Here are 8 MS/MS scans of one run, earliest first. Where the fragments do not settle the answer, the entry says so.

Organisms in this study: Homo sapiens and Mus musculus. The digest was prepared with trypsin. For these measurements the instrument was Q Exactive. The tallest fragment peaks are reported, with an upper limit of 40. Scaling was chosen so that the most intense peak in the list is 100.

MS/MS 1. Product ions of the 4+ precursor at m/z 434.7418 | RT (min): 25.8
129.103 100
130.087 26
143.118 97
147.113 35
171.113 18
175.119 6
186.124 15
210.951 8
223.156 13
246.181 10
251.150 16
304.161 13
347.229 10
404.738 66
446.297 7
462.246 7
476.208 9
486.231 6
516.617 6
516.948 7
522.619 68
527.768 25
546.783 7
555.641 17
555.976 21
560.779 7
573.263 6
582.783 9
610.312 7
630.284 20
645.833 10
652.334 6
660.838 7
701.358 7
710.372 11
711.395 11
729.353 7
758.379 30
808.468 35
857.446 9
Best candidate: AVAREESGKPGAHVTVK (90%)
Calculated monoisotopic mass: 1734.9377 Da
Identified fragments: y1-H2O at 129.103 | y1-NH3 at 130.087 | a2 at 143.118 | y1 at 147.113 | b2 at 171.113 | int GK at 186.124 | y2 at 246.181 | y3 at 347.229 | y8²⁺ at 404.738 | y4 at 446.297 | int PGAHV at 462.246 | int AREE at 486.231 | y15³⁺ at 522.619 | y16³⁺ at 555.641 | y16³⁺+i at 555.976 | b13²⁺ at 645.833 | y8 at 808.468

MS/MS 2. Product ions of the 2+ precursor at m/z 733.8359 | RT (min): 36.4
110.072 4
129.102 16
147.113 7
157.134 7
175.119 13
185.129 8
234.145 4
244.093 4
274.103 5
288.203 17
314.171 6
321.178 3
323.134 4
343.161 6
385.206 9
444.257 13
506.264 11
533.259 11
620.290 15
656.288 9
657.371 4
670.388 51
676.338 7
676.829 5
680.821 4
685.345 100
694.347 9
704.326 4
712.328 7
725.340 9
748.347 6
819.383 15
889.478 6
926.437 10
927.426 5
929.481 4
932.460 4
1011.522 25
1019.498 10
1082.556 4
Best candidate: SSSGESLAQSPDSSK (99%)
Calculated monoisotopic mass: 1465.6532 Da
Protein: Serine-rich coiled-coil domain-containing protein 2 (CCSER2, Q9H7U1)
Identified fragments: y1-H2O at 129.102 | y1 at 147.113 | y2 at 234.145 | b3-H2O at 244.093 | y3 at 321.178 | y5 at 533.259 | y6 at 620.290 | y7 at 748.347 | y8 at 819.383 | y9 at 932.460 | y10 at 1019.498

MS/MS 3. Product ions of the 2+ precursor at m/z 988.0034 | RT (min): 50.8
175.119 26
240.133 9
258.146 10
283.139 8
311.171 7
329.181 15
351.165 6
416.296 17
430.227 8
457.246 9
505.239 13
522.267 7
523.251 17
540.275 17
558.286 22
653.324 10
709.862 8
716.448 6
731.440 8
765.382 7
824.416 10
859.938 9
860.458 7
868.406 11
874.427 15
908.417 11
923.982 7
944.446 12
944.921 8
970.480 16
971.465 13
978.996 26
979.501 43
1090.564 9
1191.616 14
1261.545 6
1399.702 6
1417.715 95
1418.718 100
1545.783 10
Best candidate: EKATQPETTEEVTDLKR (99%)
Calculated monoisotopic mass: 1973.9906 Da
Protein: Shootin-1 (SHTN1, A0MZ66)
Identified fragments: y1 at 175.119 | b2-H2O at 240.133 | b2 at 258.146 | b3-H2O at 311.171 | b3 at 329.181 | y3 at 416.296 | b4 at 430.227 | b5-H2O at 540.275 | b5 at 558.286 | y6 at 731.440 | b8-NH3 at 868.406 | prec-H2O²⁺ at 978.996 | prec-NH3²⁺ at 979.501 | y9 at 1090.564 | y10 at 1191.616 | y12-H2O at 1399.702 | y12 at 1417.715 | y12+i at 1418.718 | y13 at 1545.783

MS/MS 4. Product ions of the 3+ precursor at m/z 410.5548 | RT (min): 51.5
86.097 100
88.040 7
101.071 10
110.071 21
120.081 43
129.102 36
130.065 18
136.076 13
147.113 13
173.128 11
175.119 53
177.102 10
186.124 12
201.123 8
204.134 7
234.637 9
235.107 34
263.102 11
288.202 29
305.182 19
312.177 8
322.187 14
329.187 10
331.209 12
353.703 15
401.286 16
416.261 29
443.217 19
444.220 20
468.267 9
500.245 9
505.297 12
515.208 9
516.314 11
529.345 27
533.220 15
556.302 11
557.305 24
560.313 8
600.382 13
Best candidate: DKSDSPAIQLR (99%)
Calculated monoisotopic mass: 1228.6412 Da
Identified fragments: imm L/I at 86.097 | a1 at 88.040 | imm Q at 101.071 | y1 at 175.119 | y2 at 288.202 | y3 at 416.261 | b5-H2O at 515.208 | y4 at 529.345 | b5 at 533.220 | y5 at 600.382

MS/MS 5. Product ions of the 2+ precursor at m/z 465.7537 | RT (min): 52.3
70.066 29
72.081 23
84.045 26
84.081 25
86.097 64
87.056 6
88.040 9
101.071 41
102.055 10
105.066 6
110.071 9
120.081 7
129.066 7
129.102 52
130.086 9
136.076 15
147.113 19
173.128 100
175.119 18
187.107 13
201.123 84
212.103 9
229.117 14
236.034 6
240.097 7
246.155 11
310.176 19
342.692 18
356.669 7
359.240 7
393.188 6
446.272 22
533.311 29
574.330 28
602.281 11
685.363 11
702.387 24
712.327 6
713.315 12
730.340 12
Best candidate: DLQQSIAR (99%)
Calculated monoisotopic mass: 929.4930 Da
Identified fragments: imm Q-NH3 at 84.045 | imm L/I at 86.097 | a1 at 88.040 | imm Q at 101.071 | y1 at 175.119 | a2 at 201.123 | b2 at 229.117 | y2 at 246.155 | y6-H2O²⁺ at 342.692 | y3 at 359.240 | y4 at 446.272 | y5 at 574.330 | y6 at 702.387

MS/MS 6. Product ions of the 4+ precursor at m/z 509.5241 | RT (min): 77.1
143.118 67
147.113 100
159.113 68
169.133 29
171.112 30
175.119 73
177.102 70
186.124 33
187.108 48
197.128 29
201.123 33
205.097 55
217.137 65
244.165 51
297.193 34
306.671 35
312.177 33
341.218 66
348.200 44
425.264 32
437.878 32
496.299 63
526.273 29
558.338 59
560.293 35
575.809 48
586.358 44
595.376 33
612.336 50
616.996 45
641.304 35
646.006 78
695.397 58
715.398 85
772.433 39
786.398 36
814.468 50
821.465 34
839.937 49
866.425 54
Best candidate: VSGLGEKVDVGKDQEFTVK (90%)
Calculated monoisotopic mass: 2034.0633 Da
Protein: Filamin-A (FLNA, P21333)
Identified fragments: y1 at 147.113 | a2 at 159.113 | b2 at 187.108 | y5²⁺ at 312.177 | y9²⁺ at 526.273 | y15³⁺ at 560.293 | y10²⁺ at 575.809 | y17³⁺ at 616.996 | y18³⁺ at 646.006 | y15²⁺ at 839.937 | y7 at 866.425

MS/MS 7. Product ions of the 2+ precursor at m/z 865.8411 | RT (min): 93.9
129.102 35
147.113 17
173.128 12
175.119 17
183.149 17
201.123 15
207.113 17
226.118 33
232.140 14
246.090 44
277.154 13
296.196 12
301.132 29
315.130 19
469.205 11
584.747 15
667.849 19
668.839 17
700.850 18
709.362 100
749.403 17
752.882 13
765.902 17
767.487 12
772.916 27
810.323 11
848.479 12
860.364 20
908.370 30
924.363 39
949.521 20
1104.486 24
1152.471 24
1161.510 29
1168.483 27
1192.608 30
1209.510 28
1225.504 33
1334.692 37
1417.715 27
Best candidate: MGGMEGPFGGGM(+15.99)ENMGR (60%) or MGGMEGPFGGGMENM(+15.99)GR (30%)
Localization is not certain.
Protein: Heterogeneous nuclear ribonucleoprotein M (HNRNPM, P52272)
Identified fragments (best match): y1 at 175.119 | y2 at 232.140 | b3 at 246.090 | y11²⁺ at 584.747 | y7 at 810.323 | y9-CH4SO at 860.364 | y9 at 924.363 | y11-CH4SO at 1104.486 | y12-CH4SO at 1161.510 | y11 at 1168.483 | y12 at 1225.504
Apparently also in the isolation window: LSLPQNETVADTTLTK/2 at m/z 865.96, with y1 at 147.113 | b2 at 201.123 | y7 at 749.403 | y9 at 949.521 | y11 at 1192.608 | y13 at 1417.715

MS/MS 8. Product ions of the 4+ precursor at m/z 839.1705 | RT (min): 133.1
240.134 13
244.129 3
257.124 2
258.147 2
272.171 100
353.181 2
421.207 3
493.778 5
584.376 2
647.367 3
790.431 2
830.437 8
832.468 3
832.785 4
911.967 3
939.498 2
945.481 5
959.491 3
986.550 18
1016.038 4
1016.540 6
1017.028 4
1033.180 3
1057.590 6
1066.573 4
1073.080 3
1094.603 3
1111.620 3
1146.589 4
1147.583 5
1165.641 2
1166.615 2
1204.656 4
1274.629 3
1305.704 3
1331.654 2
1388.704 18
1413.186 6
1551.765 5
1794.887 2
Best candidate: EKYDTDFYILDKYPLAVRPFYTMPDPR (60%)
Identified fragments: b2-H2O at 240.134 | int DK at 244.129 | b2 at 258.147 | y2 at 272.171 | b3 at 421.207 | y14²⁺ at 830.437 | y15²⁺ at 911.967
Apparently also in the isolation window: VETGVLKPGMVVTFAPVNVTTEVK/3 at m/z 839.14, with y7 at 790.431 | y9 at 986.550 | y10 at 1057.590 | b11 at 1111.620 | y11 at 1204.656 | y12 at 1305.704